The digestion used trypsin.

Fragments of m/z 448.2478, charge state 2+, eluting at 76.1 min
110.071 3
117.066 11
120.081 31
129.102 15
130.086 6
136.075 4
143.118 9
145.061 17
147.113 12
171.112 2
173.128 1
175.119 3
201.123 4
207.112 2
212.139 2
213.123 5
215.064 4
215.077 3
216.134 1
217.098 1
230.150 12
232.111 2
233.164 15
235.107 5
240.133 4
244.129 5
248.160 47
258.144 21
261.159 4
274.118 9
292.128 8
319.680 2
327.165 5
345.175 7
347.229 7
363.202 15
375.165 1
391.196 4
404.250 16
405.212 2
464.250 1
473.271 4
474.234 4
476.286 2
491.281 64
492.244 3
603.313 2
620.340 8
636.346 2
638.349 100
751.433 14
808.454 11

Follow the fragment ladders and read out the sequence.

The neutral mass calculated from the precursor m/z 448.2478 and charge 2+ is 894.481 Da.

Starting from water plus a proton (19.018), the y series reads from the C-terminus:
y1 147.113: +128.095 = K
y2 248.160: +101.047 = T
y3 347.229: +99.069 = V
y4 404.250: +57.021 = G
y5 491.281: +87.031 = S
y6 638.349: +147.068 = F
y7 751.433: +113.084 = L/I
y8 808.454: +57.021 = G
Gap from the last y ion to MH+: 87.03 = S

The b series is read from the N-terminus and starts from a proton (1.007):
b2 145.061: +144.054 = a gap (could be G + S, in either order)
b3 258.144: +113.083 = L/I
b4 405.212: +147.068 = F
b5 492.244: +87.032 = S

Spectrum assigned to SGLFSGVTK (calc. 894.481 Da). The mass differences alone cannot distinguish L from I.

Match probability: 0.99
Matched peaks: 147.11 (y1), 248.16 (y2), 347.23 (y3), 404.25 (y4), 491.28 (y5), 638.35 (y6), 319.68 (y6²⁺), 751.43 (y7), 808.45 (y8), 145.06 (b2), 258.14 (b3), 405.21 (b4), 492.24 (b5), 129.10 (y1-H2O), 130.09 (y1-NH3), 473.27 (y5-H2O), 620.34 (y6-H2O), 240.13 (b3-H2O), 474.23 (b5-H2O), 117.07 (a2), 230.15 (a3), 464.25 (a5), 143.12 (int GL-CO), 171.11 (int GL), 173.13 (int VT-CO), 201.12 (int VT), 207.11 (int FS-CO), 217.10 (int FS-H2O), 233.16 (int LF-CO), 235.11 (int FS), 244.13 (int SGV), 261.16 (int LF), 274.12 (int FSG-H2O), 292.13 (int FSG), 345.18 (int SGVT), 391.20 (int FSGV), 120.08 (F immonium)